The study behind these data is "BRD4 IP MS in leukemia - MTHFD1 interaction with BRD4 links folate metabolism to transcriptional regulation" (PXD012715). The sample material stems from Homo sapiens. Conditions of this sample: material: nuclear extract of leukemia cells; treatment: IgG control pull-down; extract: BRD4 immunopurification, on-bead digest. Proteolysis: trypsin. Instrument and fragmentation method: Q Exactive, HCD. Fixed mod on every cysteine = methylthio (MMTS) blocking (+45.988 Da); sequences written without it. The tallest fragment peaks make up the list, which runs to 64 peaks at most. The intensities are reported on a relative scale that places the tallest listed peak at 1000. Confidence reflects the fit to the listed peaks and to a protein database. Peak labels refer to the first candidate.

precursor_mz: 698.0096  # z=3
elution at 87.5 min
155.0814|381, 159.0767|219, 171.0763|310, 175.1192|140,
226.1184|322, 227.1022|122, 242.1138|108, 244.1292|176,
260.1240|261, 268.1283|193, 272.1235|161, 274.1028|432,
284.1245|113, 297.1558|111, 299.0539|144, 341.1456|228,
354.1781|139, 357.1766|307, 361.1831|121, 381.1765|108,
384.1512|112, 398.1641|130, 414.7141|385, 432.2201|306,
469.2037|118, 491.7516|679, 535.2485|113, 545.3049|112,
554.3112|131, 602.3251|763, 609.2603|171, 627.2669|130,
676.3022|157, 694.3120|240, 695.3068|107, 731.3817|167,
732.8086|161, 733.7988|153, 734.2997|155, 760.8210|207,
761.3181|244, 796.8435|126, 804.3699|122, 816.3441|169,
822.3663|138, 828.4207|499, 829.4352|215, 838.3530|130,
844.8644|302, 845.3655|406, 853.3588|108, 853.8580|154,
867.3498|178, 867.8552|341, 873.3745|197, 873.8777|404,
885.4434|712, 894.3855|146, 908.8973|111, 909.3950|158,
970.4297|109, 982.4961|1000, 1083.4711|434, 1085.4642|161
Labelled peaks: 731.3817 y7 | 828.4207 y8 | 885.4434 y9 | 284.1245 b3 | 381.1765 b4 | 354.1781 b8-NH3²⁺ | 159.0767 a2 | 829.4352 y8 13C
First choice: EGPPGTKGNQGPSGPQGPLGYP [85%]
Molecular formula: C91H138N26O31
Theoretical neutral mass: 2091.0021 Da
Precursor mass error: +2.3 ppm
Protein: Collagen alpha-2(XI) chain (COL11A2, P13942)
Protein positions: 696-717
Organism: Homo sapiens
Specificity: one end was not made by the enzyme
Residues the ladder does not order: E1-P3, G5-S13, Q16-P22